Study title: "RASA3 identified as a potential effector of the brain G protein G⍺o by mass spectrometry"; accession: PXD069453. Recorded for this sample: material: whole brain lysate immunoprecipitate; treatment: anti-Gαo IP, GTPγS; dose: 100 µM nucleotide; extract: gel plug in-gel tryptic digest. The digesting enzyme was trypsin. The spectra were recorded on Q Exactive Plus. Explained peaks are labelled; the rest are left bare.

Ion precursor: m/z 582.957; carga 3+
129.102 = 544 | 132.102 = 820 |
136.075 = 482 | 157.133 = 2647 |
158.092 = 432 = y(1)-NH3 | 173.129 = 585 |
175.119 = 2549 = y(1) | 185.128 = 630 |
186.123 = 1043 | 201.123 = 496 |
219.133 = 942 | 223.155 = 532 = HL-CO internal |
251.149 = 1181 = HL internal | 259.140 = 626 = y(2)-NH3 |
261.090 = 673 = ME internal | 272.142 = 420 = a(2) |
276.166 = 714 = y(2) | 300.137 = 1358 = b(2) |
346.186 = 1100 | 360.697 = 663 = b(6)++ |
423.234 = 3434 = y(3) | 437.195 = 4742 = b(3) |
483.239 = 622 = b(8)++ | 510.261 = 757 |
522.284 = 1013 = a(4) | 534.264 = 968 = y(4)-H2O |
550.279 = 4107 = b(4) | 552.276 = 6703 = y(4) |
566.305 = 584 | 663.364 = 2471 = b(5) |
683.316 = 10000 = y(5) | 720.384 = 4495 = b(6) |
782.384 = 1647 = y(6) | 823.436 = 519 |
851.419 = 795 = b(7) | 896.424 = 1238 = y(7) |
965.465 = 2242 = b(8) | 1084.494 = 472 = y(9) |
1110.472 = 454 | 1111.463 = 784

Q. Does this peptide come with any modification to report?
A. Yes, namely an acetaldehyde adduct on the N-terminus and carbamidomethylation on C2.

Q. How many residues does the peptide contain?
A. The peptide has 14 residues.

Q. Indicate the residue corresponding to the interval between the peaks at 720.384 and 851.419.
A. A residue mass of 131.040, that of methionine (M), matches the observed gap of 131.035.

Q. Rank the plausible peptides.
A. [Delta:H(2)C(2)]-LC[Carbamidomethyl]HLLGMNVMEFTR [90%]

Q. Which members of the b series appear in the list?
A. b2, b3, b4, b5, b6, b7 and b8.

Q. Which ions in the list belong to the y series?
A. y1, y2, y3, y4, y5, y6, y7 and y9.

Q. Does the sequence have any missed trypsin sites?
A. No missed cleavages.